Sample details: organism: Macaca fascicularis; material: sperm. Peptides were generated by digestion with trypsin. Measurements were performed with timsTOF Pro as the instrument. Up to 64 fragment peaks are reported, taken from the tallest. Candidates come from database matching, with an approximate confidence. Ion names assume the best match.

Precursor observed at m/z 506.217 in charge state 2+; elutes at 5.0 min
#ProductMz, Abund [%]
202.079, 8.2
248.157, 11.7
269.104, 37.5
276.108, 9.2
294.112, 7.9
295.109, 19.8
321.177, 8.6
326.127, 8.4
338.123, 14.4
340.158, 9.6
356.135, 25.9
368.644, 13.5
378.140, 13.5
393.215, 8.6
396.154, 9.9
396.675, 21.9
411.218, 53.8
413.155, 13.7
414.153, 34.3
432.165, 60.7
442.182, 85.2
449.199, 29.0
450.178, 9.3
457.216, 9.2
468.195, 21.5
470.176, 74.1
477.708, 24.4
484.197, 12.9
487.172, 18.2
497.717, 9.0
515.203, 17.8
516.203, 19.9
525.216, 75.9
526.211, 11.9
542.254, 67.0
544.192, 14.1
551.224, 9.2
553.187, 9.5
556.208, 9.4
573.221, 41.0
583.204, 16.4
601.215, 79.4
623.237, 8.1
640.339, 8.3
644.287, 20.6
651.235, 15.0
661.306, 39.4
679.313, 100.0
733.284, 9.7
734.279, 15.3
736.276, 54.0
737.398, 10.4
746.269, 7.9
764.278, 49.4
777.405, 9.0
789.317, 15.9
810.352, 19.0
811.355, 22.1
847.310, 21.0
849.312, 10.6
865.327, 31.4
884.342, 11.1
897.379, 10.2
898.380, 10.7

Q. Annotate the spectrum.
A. 248.157 = y2, 411.218 = y3, 542.254 = y4, 679.313 = y5, 340.158 = y5++, 810.352 = y6, 897.379 = y7, 449.199 = y7++, 477.708 = y8++, 202.079 = b3, 470.176 = b5, 601.215 = b6, 764.278 = b7, 865.327 = b8, 661.306 = y5-H2O, 396.675 = y6-H2O++, 583.204 = b6-H2O, 746.269 = b7-H2O, 847.310 = b8-H2O, 442.182 = a5, 573.221 = a6, 736.276 = a7, 269.104 = internal-MH, 295.109 = internal-MY, 338.123 = internal-SMH-H2O, 356.135 = internal-SMH, 378.140 = internal-MYT-H2O, 396.154 = internal-MYT, 413.155 = internal-GSMH, 432.165 = internal-HMY, 487.172 = internal-SMHM, 898.380 = y7 isotope

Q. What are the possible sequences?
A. GGSMHMYTK
Match confidence: 99%
Other candidates: nothing close

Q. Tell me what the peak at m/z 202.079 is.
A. At m/z 202.079 the ion is b3, which denotes the first 3 residues (GGS), charge 1+.

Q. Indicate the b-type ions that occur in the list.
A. b3, b5, b6, b7 and b8.

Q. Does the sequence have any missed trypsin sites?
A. No missed cleavages.

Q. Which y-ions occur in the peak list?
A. y2, y3, y4, y5, y6, y7 and y8.